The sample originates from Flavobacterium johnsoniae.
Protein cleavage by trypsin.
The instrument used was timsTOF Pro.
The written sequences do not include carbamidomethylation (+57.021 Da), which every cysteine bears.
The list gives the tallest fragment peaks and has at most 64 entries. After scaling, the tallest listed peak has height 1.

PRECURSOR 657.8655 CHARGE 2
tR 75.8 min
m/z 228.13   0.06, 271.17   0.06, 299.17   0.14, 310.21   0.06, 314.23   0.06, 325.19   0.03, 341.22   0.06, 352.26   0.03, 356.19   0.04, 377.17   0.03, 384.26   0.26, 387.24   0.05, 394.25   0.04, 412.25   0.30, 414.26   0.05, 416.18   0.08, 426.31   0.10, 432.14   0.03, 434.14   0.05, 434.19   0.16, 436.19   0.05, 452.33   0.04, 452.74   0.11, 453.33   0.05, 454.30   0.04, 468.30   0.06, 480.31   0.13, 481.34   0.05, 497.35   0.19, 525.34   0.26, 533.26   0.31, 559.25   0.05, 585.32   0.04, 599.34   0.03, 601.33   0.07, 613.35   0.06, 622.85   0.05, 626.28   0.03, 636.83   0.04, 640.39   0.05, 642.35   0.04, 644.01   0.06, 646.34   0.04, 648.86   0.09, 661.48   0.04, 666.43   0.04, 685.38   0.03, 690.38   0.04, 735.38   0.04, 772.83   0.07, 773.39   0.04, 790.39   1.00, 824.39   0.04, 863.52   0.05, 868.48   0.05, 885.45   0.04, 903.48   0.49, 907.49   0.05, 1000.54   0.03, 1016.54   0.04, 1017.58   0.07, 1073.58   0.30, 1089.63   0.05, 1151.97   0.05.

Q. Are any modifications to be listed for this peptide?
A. No, there is none to report.

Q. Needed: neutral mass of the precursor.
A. Using (m/z − 1.00728) × 2, the mass is 1313.716 Da.

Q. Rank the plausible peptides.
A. AGLGLLGSIVGDDK
Assignment confidence: 0.99
Alternative assignments: none close

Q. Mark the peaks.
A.
228.13 → int GLG
299.17 → b4
341.22 → int GLGL
377.17 → y3
384.26 → a5
394.25 → b5-H2O
412.25 → b5
416.18 → y4-H2O
434.19 → y4
497.35 → a6
525.34 → b6
533.26 → y5
585.32 → y12-NH3^2
613.35 → y13-H2O^2
646.34 → y6
648.86 → prec-H2O^2
790.39 → y8
863.52 → b10-H2O
885.45 → y9-H2O
903.48 → y9
1016.54 → y10
1073.58 → y11

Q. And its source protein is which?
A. FAD-binding oxidoreductase (SAMN05444388_102371, A0A1M5J458), residues 389 to 402; it is shared, with other genes numbering 4.

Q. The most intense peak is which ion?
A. At m/z 790.39: y8, corresponding to the last 8 residues (GSIVGDDK), charge 1+.

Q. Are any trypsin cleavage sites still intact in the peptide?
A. No missed sites.

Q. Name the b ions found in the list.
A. b4, b5 and b6.